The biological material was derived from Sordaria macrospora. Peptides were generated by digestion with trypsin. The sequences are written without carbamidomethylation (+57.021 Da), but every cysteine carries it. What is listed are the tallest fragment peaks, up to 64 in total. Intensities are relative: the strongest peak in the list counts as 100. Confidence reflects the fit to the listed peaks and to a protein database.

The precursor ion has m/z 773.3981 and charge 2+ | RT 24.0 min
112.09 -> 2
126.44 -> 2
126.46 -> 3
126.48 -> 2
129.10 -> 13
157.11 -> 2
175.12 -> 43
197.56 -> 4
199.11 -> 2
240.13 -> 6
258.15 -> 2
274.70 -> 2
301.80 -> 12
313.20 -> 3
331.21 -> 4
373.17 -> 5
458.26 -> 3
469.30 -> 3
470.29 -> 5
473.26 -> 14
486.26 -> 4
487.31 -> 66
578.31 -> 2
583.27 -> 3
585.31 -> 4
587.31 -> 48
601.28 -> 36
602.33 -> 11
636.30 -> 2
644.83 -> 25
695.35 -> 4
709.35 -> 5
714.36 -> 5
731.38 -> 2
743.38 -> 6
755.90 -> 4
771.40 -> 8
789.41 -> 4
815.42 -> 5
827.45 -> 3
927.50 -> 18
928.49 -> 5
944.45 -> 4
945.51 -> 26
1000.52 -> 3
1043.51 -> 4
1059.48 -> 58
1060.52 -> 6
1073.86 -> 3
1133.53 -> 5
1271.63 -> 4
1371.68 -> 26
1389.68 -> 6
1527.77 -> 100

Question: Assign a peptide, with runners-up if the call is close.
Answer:
* KEDLDTLEDGVRR, 99%

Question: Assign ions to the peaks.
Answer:
| m/z | ion |
|---|---|
| 487.31 | y4 |
| 1059.48 | b9 |
| 587.31 | y10²⁺ |
| 175.12 | y1 |
| 601.28 | b5 |
| 1371.68 | b12 |
| 945.51 | y8 |
| 644.83 | y11²⁺ |
| 927.50 | y8-H2O |
| 473.26 | y8²⁺ |
| 602.33 | y5 |
| 240.13 | b2-H2O |
| 1060.52 | y9 |
| 470.29 | y4-NH3 |
| 815.42 | b7 |
| 373.17 | b3 |
| 714.36 | y6-NH3 |
| 928.49 | y8-NH3 |
| 709.35 | y12²⁺ |
| 944.45 | b8 |
| 1043.51 | y9-NH3 |
| 585.31 | y5-NH3 |
| 1271.63 | y11-NH3 |
| 486.26 | b4 |
| 583.27 | b5-H2O |
| 313.20 | internal GVR |
| 458.26 | a4 |
| 469.30 | y4-H2O |
| 578.31 | y10-H2O²⁺ |
| 731.38 | y6 |
| 112.09 | Imm-R-NH3 |
| 157.11 | y1-H2O |
| 258.15 | b2 |

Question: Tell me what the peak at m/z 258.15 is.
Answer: m/z 258.15: b2, the first 2 residues (KE), charge 1+.

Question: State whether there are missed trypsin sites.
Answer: Uncut after K1 and R12; total 2.